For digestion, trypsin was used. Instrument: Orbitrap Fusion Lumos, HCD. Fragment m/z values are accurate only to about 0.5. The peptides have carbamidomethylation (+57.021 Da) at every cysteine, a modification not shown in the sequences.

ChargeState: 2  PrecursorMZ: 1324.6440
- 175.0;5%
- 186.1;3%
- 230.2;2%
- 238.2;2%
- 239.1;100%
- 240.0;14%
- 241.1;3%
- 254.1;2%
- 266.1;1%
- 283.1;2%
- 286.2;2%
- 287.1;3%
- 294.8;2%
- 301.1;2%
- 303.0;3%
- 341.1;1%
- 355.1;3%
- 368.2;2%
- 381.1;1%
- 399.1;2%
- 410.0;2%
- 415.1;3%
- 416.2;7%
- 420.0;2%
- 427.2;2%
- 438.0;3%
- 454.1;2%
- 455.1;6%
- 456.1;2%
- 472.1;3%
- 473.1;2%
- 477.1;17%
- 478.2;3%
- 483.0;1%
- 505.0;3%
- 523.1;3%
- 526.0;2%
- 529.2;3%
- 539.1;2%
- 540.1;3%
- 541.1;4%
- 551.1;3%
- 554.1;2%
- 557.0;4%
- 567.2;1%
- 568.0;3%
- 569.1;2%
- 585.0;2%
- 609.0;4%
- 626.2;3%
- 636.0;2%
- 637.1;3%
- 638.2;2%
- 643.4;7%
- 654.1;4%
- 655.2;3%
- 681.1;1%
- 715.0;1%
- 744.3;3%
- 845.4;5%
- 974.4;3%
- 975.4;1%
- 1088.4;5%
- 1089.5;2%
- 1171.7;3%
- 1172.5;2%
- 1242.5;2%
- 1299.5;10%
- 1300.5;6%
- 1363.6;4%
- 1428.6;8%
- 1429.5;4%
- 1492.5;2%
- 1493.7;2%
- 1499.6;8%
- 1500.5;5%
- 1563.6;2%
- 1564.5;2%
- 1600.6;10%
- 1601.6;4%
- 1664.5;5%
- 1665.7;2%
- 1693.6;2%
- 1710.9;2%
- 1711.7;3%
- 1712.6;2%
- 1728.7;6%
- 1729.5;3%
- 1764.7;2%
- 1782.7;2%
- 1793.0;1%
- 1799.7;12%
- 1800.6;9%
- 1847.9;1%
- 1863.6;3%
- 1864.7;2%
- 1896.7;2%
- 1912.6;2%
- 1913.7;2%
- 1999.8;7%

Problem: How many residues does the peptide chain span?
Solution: Residues: 25.

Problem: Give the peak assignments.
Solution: 175.0 -> y1 | 186.1 -> b2 | 303.0 -> y2 | 415.1 -> b4 | 416.2 -> y3 | 454.1 -> b5-H2O | 455.1 -> b5-NH3 | 456.1 -> b5-NH3 isotope | 472.1 -> b5 | 529.2 -> y4 | 568.0 -> b6-NH3 | 626.2 -> y5-NH3 | 643.4 -> y5 | 654.1 -> b7-H2O | 744.3 -> y6 | 845.4 -> y7 | 974.4 -> y8 | 975.4 -> y8 isotope | 1088.4 -> y9 | 1089.5 -> y9 isotope | 1363.6 -> y12

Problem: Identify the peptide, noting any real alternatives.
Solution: NANDGISIAQTAEGAM(+15.99)NETTNILQR (confidence 99%)

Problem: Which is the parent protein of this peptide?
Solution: Flagellin B (flaB, P0C6C4, Vibrio cholerae), residues 67 to 91 (shared; other genes: 1).

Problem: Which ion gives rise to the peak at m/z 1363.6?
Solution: You are looking at y12 at m/z 1363.6, which corresponds to the last 12 residues (GAMNETTNILQR), charge 1+.

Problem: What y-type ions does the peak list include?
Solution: y1, y2, y3, y4, y5, y6, y7, y8, y9 and y12.